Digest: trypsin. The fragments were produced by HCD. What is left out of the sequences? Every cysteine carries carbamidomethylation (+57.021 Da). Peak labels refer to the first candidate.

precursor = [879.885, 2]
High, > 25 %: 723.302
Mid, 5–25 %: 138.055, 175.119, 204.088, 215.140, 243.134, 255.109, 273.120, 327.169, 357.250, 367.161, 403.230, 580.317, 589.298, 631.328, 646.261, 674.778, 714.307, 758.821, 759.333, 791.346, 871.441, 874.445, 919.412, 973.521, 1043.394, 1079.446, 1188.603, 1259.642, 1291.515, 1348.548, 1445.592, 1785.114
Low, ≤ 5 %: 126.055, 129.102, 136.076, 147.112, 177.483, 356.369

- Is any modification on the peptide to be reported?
  No modifications to list.

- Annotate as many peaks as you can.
    175.119 y_1 +R
  403.230 y_3 +ID
  589.298 y_5 +AD
  791.346 y_7 +SD
  919.412 y_8 +Q
  1079.446 y_9 +C
  1291.515 y_11 +PD
  646.261 y_11++
  1348.548 y_12 +G
  674.778 y_12++
  1445.592 y_13 +P
  723.302 y_13++
  758.821 y_14++ +A
  243.134 b_2 +EL
  273.120 y_2-NH3
  714.307 y_13-H2O++
  215.140 a_2
  367.161 int. PGPD

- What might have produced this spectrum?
  ELAPGPDCQSDADIDR
Reliability: 99%
Next best: nothing close

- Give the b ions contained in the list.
  b2.

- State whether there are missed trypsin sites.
  None present.

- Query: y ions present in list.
  y1, y3, y5, y7, y8, y9, y11, y12, y13 and y14.

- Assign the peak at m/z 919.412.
  m/z 919.412 represents y_8, namely the last 8 residues (QSDADIDR), charge 1+.